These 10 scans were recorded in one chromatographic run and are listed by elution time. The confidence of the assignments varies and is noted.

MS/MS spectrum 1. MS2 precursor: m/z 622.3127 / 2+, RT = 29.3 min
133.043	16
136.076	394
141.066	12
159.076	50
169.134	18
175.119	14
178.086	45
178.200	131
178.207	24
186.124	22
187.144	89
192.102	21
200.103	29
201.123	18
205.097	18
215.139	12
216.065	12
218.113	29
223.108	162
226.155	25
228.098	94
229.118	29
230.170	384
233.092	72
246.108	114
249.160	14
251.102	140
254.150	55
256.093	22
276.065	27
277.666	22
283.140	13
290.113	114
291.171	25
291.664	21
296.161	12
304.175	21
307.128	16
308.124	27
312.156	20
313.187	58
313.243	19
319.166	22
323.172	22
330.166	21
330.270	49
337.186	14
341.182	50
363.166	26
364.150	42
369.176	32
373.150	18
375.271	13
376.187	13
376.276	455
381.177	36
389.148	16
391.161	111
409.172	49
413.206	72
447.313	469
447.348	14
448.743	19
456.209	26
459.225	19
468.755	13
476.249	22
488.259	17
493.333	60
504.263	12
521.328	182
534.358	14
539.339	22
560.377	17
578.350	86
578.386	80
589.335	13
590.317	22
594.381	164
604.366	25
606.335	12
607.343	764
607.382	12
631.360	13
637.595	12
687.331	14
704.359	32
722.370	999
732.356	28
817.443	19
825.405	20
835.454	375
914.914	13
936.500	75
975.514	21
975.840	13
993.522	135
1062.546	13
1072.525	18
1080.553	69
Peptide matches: {"YSGTLDC[Carbamidomethyl]AK[TMT6plex]": "almost certain, 99%"}
Ion assignments: 133.043 (Imm-C(cam)); 136.076 (Imm-Y); 141.066 (internal GT-H2O); 159.076 (internal GT); 187.144 (internal TL-CO); 201.123 (internal LD-CO); 215.139 (internal TL); 223.108 (a2); 228.098 (internal SGT-H2O); 229.118 (internal LD); 230.170 (tag ion); 233.092 (b2-H2O); 246.108 (internal SGT); 251.102 (b2); 276.065 (internal DC[Carbamidomethyl]); 290.113 (b3-H2O); 308.124 (b3); 312.156 (internal TLD-H2O); 330.166 (internal TLD); 376.276 (y1); 381.177 (a4); 389.148 (internal LDC[Carbamidomethyl]); 391.161 (b4-H2O); 409.172 (b4); 447.313 (y2); 468.755 (y6++); 488.259 (y7-H2O++); 589.335 (y3-H2O); 590.317 (y3-NH3); 607.343 (y3); 704.359 (y4-H2O); 722.370 (y4); 817.443 (y5-H2O); 835.454 (y5); 936.500 (y6); 975.514 (y7-H2O); 993.522 (y7); 1062.546 (y8-H2O); 1080.553 (y8)

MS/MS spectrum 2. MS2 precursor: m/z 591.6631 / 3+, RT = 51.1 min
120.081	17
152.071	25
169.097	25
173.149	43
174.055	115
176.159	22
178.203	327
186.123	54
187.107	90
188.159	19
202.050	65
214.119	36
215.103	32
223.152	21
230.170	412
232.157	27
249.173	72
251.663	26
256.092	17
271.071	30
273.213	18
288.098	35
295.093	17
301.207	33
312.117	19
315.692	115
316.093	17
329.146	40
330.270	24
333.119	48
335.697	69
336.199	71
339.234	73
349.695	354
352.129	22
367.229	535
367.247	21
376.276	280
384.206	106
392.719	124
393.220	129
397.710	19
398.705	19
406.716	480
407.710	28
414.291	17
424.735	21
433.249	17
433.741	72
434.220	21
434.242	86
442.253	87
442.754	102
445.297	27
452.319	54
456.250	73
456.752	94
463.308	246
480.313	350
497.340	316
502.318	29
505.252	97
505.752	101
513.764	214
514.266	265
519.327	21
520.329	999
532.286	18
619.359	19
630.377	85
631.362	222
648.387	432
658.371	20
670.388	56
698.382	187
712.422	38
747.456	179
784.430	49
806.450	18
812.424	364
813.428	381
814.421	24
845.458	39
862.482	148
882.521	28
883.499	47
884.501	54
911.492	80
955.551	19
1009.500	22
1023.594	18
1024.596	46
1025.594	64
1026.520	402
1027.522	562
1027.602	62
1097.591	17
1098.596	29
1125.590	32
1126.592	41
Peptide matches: {"[TMT6plex]-HLW[Dioxidation]NVDVQGSK[TMT6plex]": "highly likely, 90%"}
Ion assignments: 186.123 (internal NV-CO); 187.107 (internal VD-CO); 214.119 (internal NV); 215.103 (internal VD); 223.152 (y2-H2O++); 230.170 (tag ion); 232.157 (y2++); 251.663 (y3-H2O++); 315.692 (y4-H2O++); 329.146 (internal NVD); 333.119 (internal W[Dioxidation]N); 339.234 (a1); 349.695 (b3++); 367.229 (b1); 376.276 (y1); 397.710 (b4-H2O++); 406.716 (b4++); 445.297 (y2-H2O); 452.319 (a2); 456.250 (b5++); 463.308 (y2); 480.313 (b2); 502.318 (y3-H2O); 505.252 (b6-NH3++); 505.752 (b6-NH3++ isotope); 513.764 (b6++); 514.266 (b6++ isotope); 520.329 (y3); 630.377 (y4-H2O); 631.362 (y4-NH3); 648.387 (y4); 670.388 (a3); 698.382 (b3); 747.456 (y5); 784.430 (a4); 812.424 (b4); 813.428 (b4 isotope); 845.458 (y6-NH3); 862.482 (y6); 883.499 (a5); 911.492 (b5); 1009.500 (b6-NH3); 1026.520 (b6); 1097.591 (a7); 1125.590 (b7); 1126.592 (b7 isotope)

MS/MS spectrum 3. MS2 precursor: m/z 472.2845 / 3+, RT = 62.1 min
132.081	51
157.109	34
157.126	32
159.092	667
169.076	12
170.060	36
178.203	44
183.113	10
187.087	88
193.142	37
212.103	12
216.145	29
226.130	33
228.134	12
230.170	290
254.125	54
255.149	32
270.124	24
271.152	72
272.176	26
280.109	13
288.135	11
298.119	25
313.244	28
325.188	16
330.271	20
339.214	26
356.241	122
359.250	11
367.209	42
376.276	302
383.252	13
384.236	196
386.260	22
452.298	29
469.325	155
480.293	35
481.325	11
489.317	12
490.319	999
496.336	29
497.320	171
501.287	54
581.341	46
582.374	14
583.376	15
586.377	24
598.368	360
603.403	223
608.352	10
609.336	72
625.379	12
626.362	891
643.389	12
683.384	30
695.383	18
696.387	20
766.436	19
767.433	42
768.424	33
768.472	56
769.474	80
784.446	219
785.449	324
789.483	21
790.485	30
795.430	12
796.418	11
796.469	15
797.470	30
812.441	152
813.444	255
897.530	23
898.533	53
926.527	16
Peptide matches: {"RNLIEWLNK[TMT6plex]": "almost certain, 99%"}
Ion assignments: 159.092 (Imm-W); 228.134 (internal NL); 230.170 (tag ion); 254.125 (b2-NH3); 271.152 (b2); 356.241 (a3); 359.250 (y1-NH3); 367.209 (b3-NH3); 376.276 (y1); 384.236 (b3); 469.325 (a4); 480.293 (b4-NH3); 490.319 (y2); 497.320 (b4); 586.377 (y3-NH3); 598.368 (a5); 603.403 (y3); 608.352 (b5-H2O); 609.336 (b5-NH3); 626.362 (b5); 784.446 (a6); 789.483 (y4); 812.441 (b6)

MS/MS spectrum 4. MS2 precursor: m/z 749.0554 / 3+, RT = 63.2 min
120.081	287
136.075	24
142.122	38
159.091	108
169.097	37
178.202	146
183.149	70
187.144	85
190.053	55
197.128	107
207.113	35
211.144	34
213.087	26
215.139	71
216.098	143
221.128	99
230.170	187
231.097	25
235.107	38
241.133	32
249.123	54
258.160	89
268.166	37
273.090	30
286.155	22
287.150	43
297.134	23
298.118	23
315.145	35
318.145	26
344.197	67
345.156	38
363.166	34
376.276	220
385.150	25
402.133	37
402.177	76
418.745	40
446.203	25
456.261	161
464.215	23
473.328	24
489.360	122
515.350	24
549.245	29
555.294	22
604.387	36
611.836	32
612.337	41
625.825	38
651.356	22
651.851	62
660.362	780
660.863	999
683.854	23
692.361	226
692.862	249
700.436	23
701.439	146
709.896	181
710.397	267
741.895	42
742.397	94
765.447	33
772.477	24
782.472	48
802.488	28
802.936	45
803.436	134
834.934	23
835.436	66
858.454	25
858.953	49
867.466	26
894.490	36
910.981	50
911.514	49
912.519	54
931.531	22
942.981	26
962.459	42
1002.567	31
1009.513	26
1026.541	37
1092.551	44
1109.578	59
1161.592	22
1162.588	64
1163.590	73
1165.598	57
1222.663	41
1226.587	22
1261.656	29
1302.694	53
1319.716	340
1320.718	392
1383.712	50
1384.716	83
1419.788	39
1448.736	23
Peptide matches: {"ITFSQWVPLM[Oxidation]DESYRK[TMT6plex]": "almost certain, 98%"}
Ion assignments: 120.081 (Imm-F); 136.075 (Imm-Y); 159.091 (Imm-W); 187.144 (a2); 197.128 (b2-H2O); 215.139 (b2); 230.170 (tag ion); 344.197 (b3-H2O); 345.156 (internal FSQ-H2O); 363.166 (internal FSQ); 376.276 (y1); 402.177 (internal SQW); 456.261 (y5++); 464.215 (internal TFSQ); 515.350 (y2-NH3); 549.245 (internal FSQW); 660.362 (y9-CH4SO++); 660.863 (y9-CH4SO++ isotope); 683.854 (y9-NH3++); 692.361 (y9++); 692.862 (y9++ isotope); 709.896 (y10-CH4SO++); 710.397 (y10-CH4SO++ isotope); 741.895 (y10++); 765.447 (y4-NH3); 782.472 (y4); 802.936 (y11-CH4SO++); 834.934 (y11++); 894.490 (y5-NH3); 911.514 (y5); 912.519 (y5 isotope); 1009.513 (y6-NH3); 1026.541 (y6); 1109.578 (y7-CH4SO); 1222.663 (y8-CH4SO); 1319.716 (y9-CH4SO); 1320.718 (y9-CH4SO isotope); 1383.712 (y9); 1384.716 (y9 isotope)

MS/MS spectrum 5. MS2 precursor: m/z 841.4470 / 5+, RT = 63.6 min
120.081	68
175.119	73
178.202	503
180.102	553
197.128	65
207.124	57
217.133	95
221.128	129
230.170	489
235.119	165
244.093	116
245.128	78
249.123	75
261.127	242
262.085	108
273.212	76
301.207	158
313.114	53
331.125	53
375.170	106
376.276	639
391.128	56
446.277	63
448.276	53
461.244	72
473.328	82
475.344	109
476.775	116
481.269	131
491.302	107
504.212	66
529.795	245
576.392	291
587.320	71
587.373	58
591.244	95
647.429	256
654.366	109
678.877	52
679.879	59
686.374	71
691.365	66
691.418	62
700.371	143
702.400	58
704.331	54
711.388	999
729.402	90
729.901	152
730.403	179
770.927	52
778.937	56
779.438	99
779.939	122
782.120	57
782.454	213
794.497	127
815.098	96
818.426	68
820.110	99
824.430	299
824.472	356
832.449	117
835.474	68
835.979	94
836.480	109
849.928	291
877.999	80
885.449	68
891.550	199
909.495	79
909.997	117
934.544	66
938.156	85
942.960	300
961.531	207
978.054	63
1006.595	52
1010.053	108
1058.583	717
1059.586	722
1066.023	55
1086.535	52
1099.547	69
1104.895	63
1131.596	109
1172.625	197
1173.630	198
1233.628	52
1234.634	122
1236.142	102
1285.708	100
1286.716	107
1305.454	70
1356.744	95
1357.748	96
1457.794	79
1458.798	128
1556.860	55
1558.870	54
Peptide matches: {"[TMT6plex]-APVSRPDATSTSPSDAN[Deamidated]GTAK[TMT6plex]PPFLSGENPFATVK[TMT6plex]": "highly likely, 90%"}
Ion assignments: 120.081 (Imm-F); 230.170 (tag ion); 244.093 (internal AN[Deamidated]G); 273.212 (a1); 301.207 (b1); 376.276 (y1); 446.277 (y6++); 475.344 (y2); 476.775 (b7++); 576.392 (y3); 587.373 (internal GTAK[TMT6plex]); 647.429 (y4); 691.365 (b12-H2O++); 700.371 (b12++); 794.497 (y5); 824.430 (b21+++); 849.928 (b15++); 885.449 (b16++); 891.550 (y6); 938.156 (b24+++); 942.960 (b17++); 1104.895 (b29+++); 1236.142 (b21++)

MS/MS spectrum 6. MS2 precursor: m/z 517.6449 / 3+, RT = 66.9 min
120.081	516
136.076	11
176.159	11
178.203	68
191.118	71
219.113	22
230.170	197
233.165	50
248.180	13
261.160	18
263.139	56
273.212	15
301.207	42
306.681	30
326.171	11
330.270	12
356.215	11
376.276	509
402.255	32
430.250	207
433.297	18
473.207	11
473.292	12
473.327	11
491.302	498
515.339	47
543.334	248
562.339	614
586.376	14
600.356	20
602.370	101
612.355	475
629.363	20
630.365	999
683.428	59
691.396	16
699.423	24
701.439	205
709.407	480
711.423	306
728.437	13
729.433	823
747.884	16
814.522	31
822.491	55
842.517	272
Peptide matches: {"[TMT6plex]-AELSVIFADK[TMT6plex]": "almost certain, 99%"}
Ion assignments: 120.081 (Imm-F); 191.118 (internal FA-CO); 219.113 (internal FA); 230.170 (tag ion); 233.165 (internal IF-CO); 261.160 (internal IF); 273.212 (a1); 301.207 (b1); 376.276 (y1); 402.255 (a2); 430.250 (b2); 473.292 (y2-H2O); 491.302 (y2); 515.339 (a3); 543.334 (b3); 562.339 (y3); 602.370 (a4); 612.355 (b4-H2O); 630.365 (b4); 691.396 (y4-H2O); 701.439 (a5); 709.407 (y4); 711.423 (b5-H2O); 729.433 (b5); 814.522 (a6); 822.491 (y5); 842.517 (b6)

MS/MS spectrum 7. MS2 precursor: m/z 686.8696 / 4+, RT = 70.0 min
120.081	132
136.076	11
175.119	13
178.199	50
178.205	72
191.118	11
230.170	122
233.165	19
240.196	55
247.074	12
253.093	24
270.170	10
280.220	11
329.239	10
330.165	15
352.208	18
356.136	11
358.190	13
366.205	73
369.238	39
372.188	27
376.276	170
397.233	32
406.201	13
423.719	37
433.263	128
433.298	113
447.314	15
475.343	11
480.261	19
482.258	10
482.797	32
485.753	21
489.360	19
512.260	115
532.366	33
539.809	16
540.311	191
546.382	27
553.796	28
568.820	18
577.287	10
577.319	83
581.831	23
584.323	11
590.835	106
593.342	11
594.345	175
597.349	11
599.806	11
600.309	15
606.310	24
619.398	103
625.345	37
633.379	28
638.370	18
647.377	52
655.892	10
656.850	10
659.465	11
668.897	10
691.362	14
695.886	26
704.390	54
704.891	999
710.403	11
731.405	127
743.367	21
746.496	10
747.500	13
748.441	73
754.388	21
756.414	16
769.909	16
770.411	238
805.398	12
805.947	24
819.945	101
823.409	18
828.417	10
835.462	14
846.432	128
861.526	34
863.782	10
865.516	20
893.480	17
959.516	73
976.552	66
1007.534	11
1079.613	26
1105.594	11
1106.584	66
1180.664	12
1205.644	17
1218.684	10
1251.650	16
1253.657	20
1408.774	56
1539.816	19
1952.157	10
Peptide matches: {"[TMT6plex]-K[TMT6plex]YDVDTLDMVFLDHW[Dioxidation]K[TMT6plex]": "highly likely, 90%"}
Ion assignments: 120.081 (Imm-F); 136.076 (Imm-Y); 230.170 (tag ion); 247.074 (internal DM); 253.093 (internal DH); 330.165 (internal DTL); 356.136 (internal HW[Dioxidation]); 366.205 (y3++); 376.276 (y1); 423.719 (y4++); 433.263 (b3++); 480.261 (y5++); 482.797 (b4++); 540.311 (b5++); 553.796 (y6++); 577.319 (y2-NH3); 581.831 (b6-H2O++); 590.835 (b6++); 594.345 (y2); 638.370 (b7-H2O++); 647.377 (b7++); 695.886 (b8-H2O++); 704.891 (b8++); 731.405 (y3); 770.411 (b9++); 819.945 (b10++); 828.417 (y4-H2O); 846.432 (y4); 865.516 (b3); 893.480 (b11++); 959.516 (y5); 1007.534 (b13++); 1079.613 (b5); 1106.584 (y6); 1180.664 (b6); 1205.644 (y7); 1408.774 (b8); 1539.816 (b9)

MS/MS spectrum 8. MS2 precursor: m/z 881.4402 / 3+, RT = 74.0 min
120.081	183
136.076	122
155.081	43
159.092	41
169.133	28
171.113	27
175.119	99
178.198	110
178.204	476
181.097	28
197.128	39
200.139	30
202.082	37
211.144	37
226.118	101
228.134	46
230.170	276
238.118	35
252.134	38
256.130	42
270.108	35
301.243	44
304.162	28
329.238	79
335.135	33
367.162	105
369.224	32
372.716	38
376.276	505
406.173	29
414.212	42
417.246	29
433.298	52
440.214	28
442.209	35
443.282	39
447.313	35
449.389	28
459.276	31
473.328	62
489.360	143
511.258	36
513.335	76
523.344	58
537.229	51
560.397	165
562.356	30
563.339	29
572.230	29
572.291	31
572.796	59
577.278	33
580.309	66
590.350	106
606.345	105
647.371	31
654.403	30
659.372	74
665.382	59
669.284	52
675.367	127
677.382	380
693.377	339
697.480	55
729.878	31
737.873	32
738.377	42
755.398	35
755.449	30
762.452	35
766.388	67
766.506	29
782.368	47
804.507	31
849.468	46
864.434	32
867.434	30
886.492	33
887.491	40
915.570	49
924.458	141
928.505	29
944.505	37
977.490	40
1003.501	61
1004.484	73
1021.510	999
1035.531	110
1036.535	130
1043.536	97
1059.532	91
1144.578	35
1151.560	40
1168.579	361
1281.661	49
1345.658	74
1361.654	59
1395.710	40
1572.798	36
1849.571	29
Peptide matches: {"[TMT6plex]-VNFSPP[Oxidation]GDTSNLFPGTWYLER": "more likely than not, 70%"}
Ion assignments: 120.081 (Imm-F); 136.076 (Imm-Y); 155.081 (internal PG); 159.092 (Imm-W); 175.119 (y1); 200.139 (internal NL-CO); 202.082 (internal SN); 228.134 (internal NL); 230.170 (tag ion); 238.118 (internal PGT-H2O); 256.130 (internal PGT); 301.243 (a1); 304.162 (y2); 329.238 (b1); 417.246 (y3); 442.209 (internal PGTW); 443.282 (b2); 511.258 (y8++); 562.356 (a3); 580.309 (y4); 590.350 (b3); 659.372 (b4-H2O); 677.382 (b4); 766.388 (y5); 867.434 (y6); 887.491 (b6); 924.458 (y7); 944.505 (b7); 1003.501 (y8-H2O); 1004.484 (y8-NH3); 1021.510 (y8); 1059.532 (b8); 1151.560 (y9-NH3); 1168.579 (y9); 1281.661 (y10); 1361.654 (b11); 1395.710 (y11)

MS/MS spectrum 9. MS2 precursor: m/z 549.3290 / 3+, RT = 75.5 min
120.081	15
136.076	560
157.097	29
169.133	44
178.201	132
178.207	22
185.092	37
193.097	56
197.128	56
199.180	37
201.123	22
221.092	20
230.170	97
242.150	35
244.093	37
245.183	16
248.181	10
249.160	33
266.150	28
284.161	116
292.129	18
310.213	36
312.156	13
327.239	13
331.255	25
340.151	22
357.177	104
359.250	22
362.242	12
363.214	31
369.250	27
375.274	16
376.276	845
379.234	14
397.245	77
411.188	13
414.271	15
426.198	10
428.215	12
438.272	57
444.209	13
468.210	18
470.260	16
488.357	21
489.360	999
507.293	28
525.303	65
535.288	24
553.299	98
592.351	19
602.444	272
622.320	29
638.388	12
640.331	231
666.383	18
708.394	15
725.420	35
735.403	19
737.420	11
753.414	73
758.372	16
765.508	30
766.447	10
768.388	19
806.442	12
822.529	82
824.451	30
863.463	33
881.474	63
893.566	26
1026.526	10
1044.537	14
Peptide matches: {"SPVLQDIAGYLLK[TMT6plex]": "almost certain, 99%"}
Ion assignments: 136.076 (Imm-Y); 157.097 (a2); 169.133 (internal PV-CO); 185.092 (b2); 193.097 (internal GY-CO); 197.128 (internal PV); 221.092 (internal GY); 230.170 (tag ion); 242.150 (internal LQ); 244.093 (internal QD); 245.183 (y2++); 266.150 (b3-H2O); 284.161 (b3); 292.129 (internal AGY); 310.213 (internal PVL); 357.177 (internal LQD); 359.250 (y1-NH3); 369.250 (a4); 376.276 (y1); 379.234 (b4-H2O); 397.245 (b4); 428.215 (internal QDIA); 438.272 (internal PVLQ); 470.260 (internal LQDI); 489.360 (y2); 507.293 (b5-H2O); 525.303 (b5); 553.299 (internal PVLQD); 602.444 (y3); 622.320 (b6-H2O); 640.331 (b6); 666.383 (internal PVLQDI); 725.420 (a7); 735.403 (b7-H2O); 753.414 (b7); 765.508 (y4); 806.442 (b8-H2O); 822.529 (y5); 824.451 (b8); 863.463 (b9-H2O); 881.474 (b9); 893.566 (y6); 1026.526 (b10-H2O); 1044.537 (b10)

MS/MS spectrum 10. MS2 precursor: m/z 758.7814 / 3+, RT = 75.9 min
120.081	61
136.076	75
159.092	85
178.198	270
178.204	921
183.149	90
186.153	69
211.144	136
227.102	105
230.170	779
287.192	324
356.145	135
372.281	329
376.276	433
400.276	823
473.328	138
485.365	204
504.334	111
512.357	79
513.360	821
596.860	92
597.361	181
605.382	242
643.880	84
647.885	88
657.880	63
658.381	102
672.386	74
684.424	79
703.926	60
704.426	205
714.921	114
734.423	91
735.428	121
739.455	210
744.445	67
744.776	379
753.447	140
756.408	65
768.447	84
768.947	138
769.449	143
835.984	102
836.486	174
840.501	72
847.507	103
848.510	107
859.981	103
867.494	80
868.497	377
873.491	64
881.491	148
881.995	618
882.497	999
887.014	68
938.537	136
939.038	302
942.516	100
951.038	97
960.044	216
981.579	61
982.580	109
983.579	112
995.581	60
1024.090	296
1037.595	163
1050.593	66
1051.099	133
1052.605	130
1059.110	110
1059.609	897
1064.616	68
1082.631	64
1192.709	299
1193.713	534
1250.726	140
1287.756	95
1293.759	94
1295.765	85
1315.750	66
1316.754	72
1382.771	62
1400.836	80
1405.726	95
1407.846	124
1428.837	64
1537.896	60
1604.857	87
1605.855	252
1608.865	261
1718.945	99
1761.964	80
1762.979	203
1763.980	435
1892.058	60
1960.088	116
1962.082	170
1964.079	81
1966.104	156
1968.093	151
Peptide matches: {"[TMT6plex]-GLLPEELTPLILETQK[TMT6plex] plus a sodium ion in place of a proton (+21.982 Da), site not determined": "highly likely, 90%"}
Ion assignments: 230.170 (tag ion); 287.192 (b1); 356.145 (internal PEE); 372.281 (a2); 376.276 (y1); 400.276 (b2); 485.365 (a3); 504.334 (y2); 513.360 (b3); 596.860 (y8++); 605.382 (y3); 703.926 (y10++); 739.455 (b5); 756.408 (y4); 768.447 (y11++); 768.947 (y11++ isotope); 769.449 (y11++ 2nd isotope); 840.501 (a6); 868.497 (b6); 881.491 (y13++); 981.579 (b7); 982.580 (y6); 983.579 (y6 isotope); 1064.616 (b8-H2O); 1082.631 (b8); 1192.709 (y8); 1293.759 (y9)

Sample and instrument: Source species: Mus musculus. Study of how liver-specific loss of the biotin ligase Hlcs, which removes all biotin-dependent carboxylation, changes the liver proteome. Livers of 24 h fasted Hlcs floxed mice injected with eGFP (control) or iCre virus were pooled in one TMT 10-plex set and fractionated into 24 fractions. Conditions of this sample: run type: fraction series; material: liver; genotype: Hlcs floxed; time: 24 h fasted; tmt mix: eGFP-injected control and iCre-injected Hlcs liver knockout; fraction: 10. Proteolysis: trypsin. Fragmentation was carried out by HCD, with Orbitrap Fusion Lumos as the instrument.